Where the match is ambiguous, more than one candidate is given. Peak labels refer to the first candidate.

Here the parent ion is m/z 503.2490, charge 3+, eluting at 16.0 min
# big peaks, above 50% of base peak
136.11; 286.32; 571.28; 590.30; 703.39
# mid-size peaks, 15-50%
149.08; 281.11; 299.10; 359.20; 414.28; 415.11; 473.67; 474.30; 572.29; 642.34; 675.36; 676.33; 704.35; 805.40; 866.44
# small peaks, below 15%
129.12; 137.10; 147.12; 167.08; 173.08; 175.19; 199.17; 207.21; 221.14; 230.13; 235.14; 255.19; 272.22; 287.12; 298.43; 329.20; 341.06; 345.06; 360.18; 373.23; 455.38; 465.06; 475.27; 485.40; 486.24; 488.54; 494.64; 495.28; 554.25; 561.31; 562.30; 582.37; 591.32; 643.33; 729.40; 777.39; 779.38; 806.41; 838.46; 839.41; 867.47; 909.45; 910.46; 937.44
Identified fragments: a1 = 129.12 | imm(Y) = 136.11 | y1 = 175.19 | y2-NH3 = 255.19 | y2 = 272.22 | y5 2+ = 286.32 | y3 = 359.20 | y3 isotope = 360.18 | y4 = 474.30 | y4 isotope = 475.27 | y9 2+ = 488.54 | y5-NH3 = 554.25 | y5 = 571.28 | b6 = 590.30 | b6 isotope = 591.32 | y6 = 642.34 | y6 isotope = 643.33 | b7 = 703.39 | b7 isotope = 704.35 | y7 = 805.40 | y7 isotope = 806.41 | b8 = 866.44 | b8 isotope = 867.47 | b9 = 937.44
Likeliest peptide: RMTGSGIYAPDSPR
Confidence: 99%
Mods: none; Theoretical neutral mass: 1506.7249 Da; Precursor mass error: +0.2 ppm; Explained intensity: 59%; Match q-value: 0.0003; From protein: Pantetheinase (Vnn1, Q9Z0K8); Taxon: Mus musculus; Observed mass: 1506.725 Da; Residues the ladder does not order: R1-S5

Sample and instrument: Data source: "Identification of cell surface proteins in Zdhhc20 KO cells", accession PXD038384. Material from Mus musculus was analysed. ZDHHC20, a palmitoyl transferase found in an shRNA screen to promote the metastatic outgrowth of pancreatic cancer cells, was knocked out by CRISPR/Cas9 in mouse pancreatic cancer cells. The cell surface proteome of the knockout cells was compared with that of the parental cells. Recorded for this sample: material: pancreatic cancer cells; genotype: wild type (parental); extract: cell surface biotinylation enrichment. The peptides result from digestion with trypsin. Instrument = Orbitrap Fusion Lumos; fragmentation = HCD. Fragments were measured at unit resolution, so match them within 0.5 m/z.